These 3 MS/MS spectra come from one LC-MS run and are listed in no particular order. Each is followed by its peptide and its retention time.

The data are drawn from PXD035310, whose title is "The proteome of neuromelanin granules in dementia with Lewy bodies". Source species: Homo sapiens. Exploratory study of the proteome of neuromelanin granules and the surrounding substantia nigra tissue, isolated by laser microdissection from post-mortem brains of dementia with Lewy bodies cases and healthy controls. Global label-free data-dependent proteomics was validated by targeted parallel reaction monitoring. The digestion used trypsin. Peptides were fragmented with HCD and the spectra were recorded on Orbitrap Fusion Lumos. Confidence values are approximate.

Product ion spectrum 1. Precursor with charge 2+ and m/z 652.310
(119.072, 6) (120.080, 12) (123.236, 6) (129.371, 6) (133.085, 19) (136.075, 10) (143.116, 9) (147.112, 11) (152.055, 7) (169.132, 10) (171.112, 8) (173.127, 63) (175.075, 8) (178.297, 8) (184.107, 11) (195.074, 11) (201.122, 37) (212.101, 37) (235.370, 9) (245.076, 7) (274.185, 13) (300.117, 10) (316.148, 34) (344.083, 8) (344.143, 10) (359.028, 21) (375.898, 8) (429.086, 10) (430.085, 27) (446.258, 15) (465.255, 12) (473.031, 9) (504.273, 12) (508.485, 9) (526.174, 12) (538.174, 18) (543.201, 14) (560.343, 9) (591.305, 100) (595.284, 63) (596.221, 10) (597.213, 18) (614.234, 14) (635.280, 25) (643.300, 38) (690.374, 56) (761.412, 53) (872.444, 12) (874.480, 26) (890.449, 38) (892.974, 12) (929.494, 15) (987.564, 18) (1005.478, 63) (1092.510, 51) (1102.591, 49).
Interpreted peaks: 274.185 -> y2 +VR, 504.273 -> y4 +TE, 591.305 -> y5 +S, 690.374 -> y6 +V, 761.412 -> y7 +A, 890.449 -> y8 +E, 1005.478 -> y9 +D, 1092.510 -> y10 +S, 595.284 -> y11²⁺ +P, 212.101 -> b2 +NP, 543.201 -> b5 +SDE, 614.234 -> b6 +A, 872.444 -> y8-H2O, 195.074 -> b2-NH3, 526.174 -> b5-NH3, 596.221 -> b6-H2O, 597.213 -> b6-NH3, 184.107 -> a2, 643.300 -> precursor-H2O²⁺, 143.116 -> int. AV-CO, 171.112 -> int. AV, 245.076 -> int. DE, 300.117 -> int. PSD
Interpretation: NPSDEAVSTEVR, high, 99%
Retention time: 98.3 min

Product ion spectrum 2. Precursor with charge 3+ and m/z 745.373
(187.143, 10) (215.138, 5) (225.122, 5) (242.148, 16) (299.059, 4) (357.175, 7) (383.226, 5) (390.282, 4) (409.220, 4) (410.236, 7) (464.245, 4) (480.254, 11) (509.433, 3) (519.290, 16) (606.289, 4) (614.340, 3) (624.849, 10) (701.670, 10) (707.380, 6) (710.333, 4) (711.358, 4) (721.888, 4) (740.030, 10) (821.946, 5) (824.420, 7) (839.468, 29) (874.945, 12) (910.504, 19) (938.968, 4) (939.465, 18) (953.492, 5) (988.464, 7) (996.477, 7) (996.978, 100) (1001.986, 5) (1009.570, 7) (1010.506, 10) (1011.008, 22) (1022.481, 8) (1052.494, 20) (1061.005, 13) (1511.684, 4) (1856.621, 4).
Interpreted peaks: 409.220 -> y3 +AYR, 480.254 -> y4 +A, 707.380 -> y6 +NL, 1022.481 -> y9 +AEN(deam), 824.420 -> y14²⁺, 874.945 -> y15²⁺ +T, 939.465 -> y16²⁺ +E, 996.978 -> y17²⁺ +D, 1061.005 -> y18²⁺ +Q, 242.148 -> b2 +LQ, 357.175 -> b3 +D, 988.464 -> y17-NH3²⁺, 1052.494 -> y18-NH3²⁺, 225.122 -> b2-NH3
Interpretation: LQDETNLRLEAEN(deam)NLAAYR, fairly high, 95%
Retention time: 63.5 min

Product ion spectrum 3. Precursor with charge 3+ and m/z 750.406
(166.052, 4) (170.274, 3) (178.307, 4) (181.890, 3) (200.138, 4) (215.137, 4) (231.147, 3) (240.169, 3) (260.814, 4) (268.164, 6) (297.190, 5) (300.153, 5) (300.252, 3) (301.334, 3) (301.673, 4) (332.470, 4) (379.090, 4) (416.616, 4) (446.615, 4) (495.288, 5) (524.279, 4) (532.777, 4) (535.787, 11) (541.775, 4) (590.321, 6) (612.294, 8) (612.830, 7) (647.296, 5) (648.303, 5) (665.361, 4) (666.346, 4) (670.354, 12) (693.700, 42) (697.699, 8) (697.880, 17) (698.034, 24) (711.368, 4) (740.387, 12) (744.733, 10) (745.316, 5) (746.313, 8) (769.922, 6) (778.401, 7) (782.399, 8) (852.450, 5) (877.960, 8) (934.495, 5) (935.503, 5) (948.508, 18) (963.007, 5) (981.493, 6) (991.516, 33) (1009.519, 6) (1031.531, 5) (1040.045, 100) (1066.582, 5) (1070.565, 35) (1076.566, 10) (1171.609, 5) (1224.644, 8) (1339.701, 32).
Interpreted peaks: 1070.565 -> y9, 535.787 -> y9²⁺, 1171.609 -> y10 +T, 1339.701 -> y12 +PA, 670.354 -> y12²⁺, 769.922 -> y14²⁺ +AK, 877.960 -> y16²⁺ +SE, 934.495 -> y17²⁺ +L, 963.007 -> y18²⁺ +G, 991.516 -> y19²⁺ +G, 1040.045 -> y20²⁺ +P, 693.700 -> y20³⁺, 268.164 -> b2 +(cam)-IP, 495.288 -> b5 +GGL, 711.368 -> b7 +SE, 782.399 -> b8 +A, 590.321 -> b12²⁺, 1224.644 -> y11-H2O, 612.830 -> y11-H2O²⁺, 1031.531 -> y20-NH3²⁺, 240.169 -> a2, 297.190 -> a3, 744.733 -> precursor-NH3³⁺, 200.138 -> int. AK
Interpretation: (cam)-IPGGLSEAKPATPEIQEIVDK, fairly high, 85%
Retention time: 68.2 min